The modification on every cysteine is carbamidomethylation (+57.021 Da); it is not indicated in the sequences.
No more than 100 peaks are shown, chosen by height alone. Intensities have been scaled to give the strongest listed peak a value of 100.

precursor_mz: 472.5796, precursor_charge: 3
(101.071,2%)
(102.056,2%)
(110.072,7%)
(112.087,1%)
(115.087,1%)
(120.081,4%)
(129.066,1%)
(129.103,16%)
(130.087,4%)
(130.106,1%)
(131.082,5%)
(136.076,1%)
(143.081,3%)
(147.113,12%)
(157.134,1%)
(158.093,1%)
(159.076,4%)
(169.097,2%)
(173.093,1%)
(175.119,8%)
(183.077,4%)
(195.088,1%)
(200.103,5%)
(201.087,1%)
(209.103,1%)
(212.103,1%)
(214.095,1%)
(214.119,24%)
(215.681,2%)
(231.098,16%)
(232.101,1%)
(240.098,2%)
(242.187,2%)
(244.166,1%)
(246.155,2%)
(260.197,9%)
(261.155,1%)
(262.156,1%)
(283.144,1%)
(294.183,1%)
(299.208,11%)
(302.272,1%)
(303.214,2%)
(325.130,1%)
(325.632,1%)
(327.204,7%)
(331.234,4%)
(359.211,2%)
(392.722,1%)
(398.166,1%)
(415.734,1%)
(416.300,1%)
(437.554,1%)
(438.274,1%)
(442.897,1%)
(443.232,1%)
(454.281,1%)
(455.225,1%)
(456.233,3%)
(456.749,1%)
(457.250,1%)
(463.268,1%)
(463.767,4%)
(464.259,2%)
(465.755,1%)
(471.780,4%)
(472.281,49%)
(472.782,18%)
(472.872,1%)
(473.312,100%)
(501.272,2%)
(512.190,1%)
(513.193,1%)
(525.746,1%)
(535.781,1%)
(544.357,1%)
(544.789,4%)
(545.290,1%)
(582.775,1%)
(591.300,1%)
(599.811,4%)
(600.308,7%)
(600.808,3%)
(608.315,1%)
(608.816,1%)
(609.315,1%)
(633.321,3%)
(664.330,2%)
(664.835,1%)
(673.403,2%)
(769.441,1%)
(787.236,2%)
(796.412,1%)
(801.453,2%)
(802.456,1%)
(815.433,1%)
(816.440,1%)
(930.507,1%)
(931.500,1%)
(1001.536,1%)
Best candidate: AQQSAEQEQIKR
Match confidence: high
Mods: none; Elemental formula: C57H98N20O22; Calculated monoisotopic mass: 1414.7165 Da; Precursor error: +0.4 ppm; Share of listed intensity explained: 15%; Bond coverage: 10 of 11; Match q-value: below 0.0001; Protein: Uncharacterized protein (Esi_0256_0031, D7FTS0); Protein positions: 150-161; Neutral mass: 1414.717 Da; Residues the ladder does not order: A1-Q2
Peak assignments: imm(Q) at 101.071, imm(E) at 102.056, imm(R-NH3) at 112.087, y1-NH3 at 158.093, y1 at 175.119, b2-NH3 at 183.077, b2 at 200.103, y2 at 303.214, y6-NH3²⁺ at 392.722, b4-NH3 at 398.166, y3 at 416.300, y7-H2O²⁺ at 456.749, y7-H2O²⁺ M+1 at 457.250, y7²⁺ at 465.755, y8²⁺ at 501.272, y9-H2O²⁺ at 535.781, y4 at 544.357, y9²⁺ at 544.789, y9²⁺ M+1 at 545.290, y10-H2O²⁺ at 599.811, y10-NH3²⁺ at 600.308, y10-NH3²⁺ M+1 at 600.808, y10²⁺ at 608.816, y10²⁺ M+1 at 609.315, y11-NH3²⁺ at 664.330, y11-NH3²⁺ M+1 at 664.835, y5 at 673.403, y6 at 801.453, y6 M+1 at 802.456, y7 at 930.507, y8 at 1001.536

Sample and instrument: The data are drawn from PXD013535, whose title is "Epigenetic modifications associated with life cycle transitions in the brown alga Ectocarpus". The sample analysed here came from Ectocarpus siliculosus. Recorded for this sample: strain: Ec32; material: histones from isolated nuclei; extract: acid-extracted histones, SDS-PAGE gel band, protease digest. Digestion was done with trypsin. The mass spectrometer used was Q Exactive HF-X, with HCD as the fragmentation method.